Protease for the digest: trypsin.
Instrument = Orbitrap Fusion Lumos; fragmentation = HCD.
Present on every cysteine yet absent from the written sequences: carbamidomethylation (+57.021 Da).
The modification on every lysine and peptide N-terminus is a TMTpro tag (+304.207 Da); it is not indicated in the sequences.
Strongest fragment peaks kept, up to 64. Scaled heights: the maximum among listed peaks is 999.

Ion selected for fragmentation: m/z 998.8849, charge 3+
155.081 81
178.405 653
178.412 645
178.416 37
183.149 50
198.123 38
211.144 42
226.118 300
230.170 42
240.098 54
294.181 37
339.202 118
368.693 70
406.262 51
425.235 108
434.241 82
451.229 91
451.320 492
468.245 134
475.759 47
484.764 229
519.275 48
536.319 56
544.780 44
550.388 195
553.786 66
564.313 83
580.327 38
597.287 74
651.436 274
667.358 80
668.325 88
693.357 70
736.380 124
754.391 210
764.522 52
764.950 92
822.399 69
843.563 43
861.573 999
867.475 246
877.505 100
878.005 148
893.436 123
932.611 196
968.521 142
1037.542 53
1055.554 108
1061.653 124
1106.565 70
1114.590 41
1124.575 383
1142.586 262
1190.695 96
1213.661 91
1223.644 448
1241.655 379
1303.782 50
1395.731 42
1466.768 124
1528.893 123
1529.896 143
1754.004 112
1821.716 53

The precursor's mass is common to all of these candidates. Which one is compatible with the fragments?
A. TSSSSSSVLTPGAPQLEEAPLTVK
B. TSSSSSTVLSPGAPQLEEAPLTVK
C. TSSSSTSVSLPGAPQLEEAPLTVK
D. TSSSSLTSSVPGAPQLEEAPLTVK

Selected: D, TSSSSLTSSVPGAPQLEEAPLTVK. b and y ions with a match: 20 for A, 20 for B, 20 for C and 24 for D.

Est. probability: 0.99
Annotated peaks: 155.08 = int PG; 183.15 = int PL-28; 198.12 = int PQ-28; 211.14 = int PL; 226.12 = int PQ; 339.20 = int PQL; 406.26 = b1; 451.23 = int PGAPQ; 451.32 = y1; 468.25 = int PQLE; 550.39 = y2; 564.31 = int PGAPQL; 580.33 = b3; 597.29 = int PQLEE; 651.44 = y3; 667.36 = b4; 668.33 = int PQLEEA; 736.38 = b5-18; 754.39 = b5; 764.52 = y4; 764.95 = y11^2; 843.56 = y5-18; 861.57 = y5; 867.48 = b6; 877.51 = y14^2; 878.01 = y14^2 13C; 932.61 = y6; 968.52 = b7; 1037.54 = b8-18; 1055.55 = b8; 1061.65 = y7; 1114.59 = a9; 1124.58 = b9-18; 1142.59 = b9; 1190.70 = y8; 1213.66 = a10; 1223.64 = b10-18; 1241.66 = b10; 1303.78 = y9; 1395.73 = b12; 1466.77 = b13; 1528.89 = y11; 1529.90 = y11 13C; 1754.00 = y14